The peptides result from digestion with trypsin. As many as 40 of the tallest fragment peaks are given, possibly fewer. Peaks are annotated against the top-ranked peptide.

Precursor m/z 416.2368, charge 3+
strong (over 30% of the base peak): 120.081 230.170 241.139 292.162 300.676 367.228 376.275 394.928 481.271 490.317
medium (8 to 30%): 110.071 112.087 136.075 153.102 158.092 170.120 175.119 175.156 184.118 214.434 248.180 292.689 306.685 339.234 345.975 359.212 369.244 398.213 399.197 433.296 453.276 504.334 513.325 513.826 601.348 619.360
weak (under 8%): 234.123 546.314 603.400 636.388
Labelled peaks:
y1	376.275
y2	433.296
y3	490.317
y4	619.360
b1	367.228
b1²⁺	184.118
b2	481.271
b2²⁺	241.139
y4-H2O	601.348
a1	339.234
a2	453.276
Imm-H	110.071
Imm-F	120.081
whole tag	230.170
Leading candidate: [+229.1629]-HNFEGGK[+229.1629] (99%)
Molecular formula: C50[13C]8H89N13[15N]2O15 | Calculated monoisotopic mass: 1245.6872 Da | Precursor error: +1.1 ppm | Matched intensity: 61% | Precursor neutral mass: 1245.689 Da | Residues the ladder does not order: none